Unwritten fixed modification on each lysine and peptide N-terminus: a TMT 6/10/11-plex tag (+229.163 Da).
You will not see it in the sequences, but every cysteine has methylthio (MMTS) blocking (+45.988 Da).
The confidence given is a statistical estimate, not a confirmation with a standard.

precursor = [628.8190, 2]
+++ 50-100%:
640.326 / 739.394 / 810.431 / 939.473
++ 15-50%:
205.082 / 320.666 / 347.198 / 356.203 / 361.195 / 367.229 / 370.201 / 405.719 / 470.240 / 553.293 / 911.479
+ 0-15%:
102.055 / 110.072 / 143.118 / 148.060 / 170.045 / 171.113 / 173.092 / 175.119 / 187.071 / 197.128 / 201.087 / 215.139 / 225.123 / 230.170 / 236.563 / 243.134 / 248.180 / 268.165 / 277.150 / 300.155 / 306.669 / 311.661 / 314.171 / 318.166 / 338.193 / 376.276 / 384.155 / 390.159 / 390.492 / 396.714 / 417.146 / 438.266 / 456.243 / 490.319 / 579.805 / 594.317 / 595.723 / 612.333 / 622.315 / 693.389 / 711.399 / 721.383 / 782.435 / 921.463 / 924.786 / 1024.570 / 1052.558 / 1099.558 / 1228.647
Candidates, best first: {"HADSVAELGE": "almost certain, 99%"}
Elemental formula: C50[13C]4H86N13[15N]O20
Calculated mass: 1255.6247 Da
Precursor mass error: -1.0 ppm
Explained intensity: 80%
Bond coverage: 9 of 9
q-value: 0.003
Neutral mass: 1255.623 Da
Specificity: one end was not made by the enzyme
Order taken from the database: none
Assigned peaks: {"y1 +E": 148.060, "y2 +G": 205.082, "y3 +L": 318.166, "b1 +H": 367.229, "b2 +A": 438.266, "b3 +D": 553.293, "b4 +S": 640.326, "b5 +V": 739.394, "b5^2": 370.201, "b6 +A": 810.431, "b6^2": 405.719, "b7 +E": 939.473, "b7^2": 470.240, "b8 +L": 1052.558, "y2-H2O": 187.071, "y3-H2O": 300.155, "b4-H2O": 622.315, "b5-H2O": 721.383, "b5-H2O^2": 361.195, "b6-H2O^2": 396.714, "b7-H2O": 921.463, "a4": 612.333, "a5": 711.399, "a6": 782.435, "a7": 911.479, "a8": 1024.570, "int. VA-CO": 143.118, "int. VA": 171.113, "int. AE-CO": 173.092, "int. AE": 201.087, "int. EL-CO": 215.139, "int. EL-H2O": 225.123, "int. EL": 243.134, "int. AEL": 314.171, "immonium E": 102.055, "immonium H": 110.072, "cleaved tag": 230.170}

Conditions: The material is from Mus musculus. Sample conditions: strain: C57BL/6J; material: quadriceps muscle; extract: TiO2 phosphopeptide enrichment (acetyl-lysine flow-through); sex: male; mixed groups: young, aged, aged + Corylin, pooled reference. The peptides come from proteins digested with trypsin. Instrument = Orbitrap Fusion Lumos.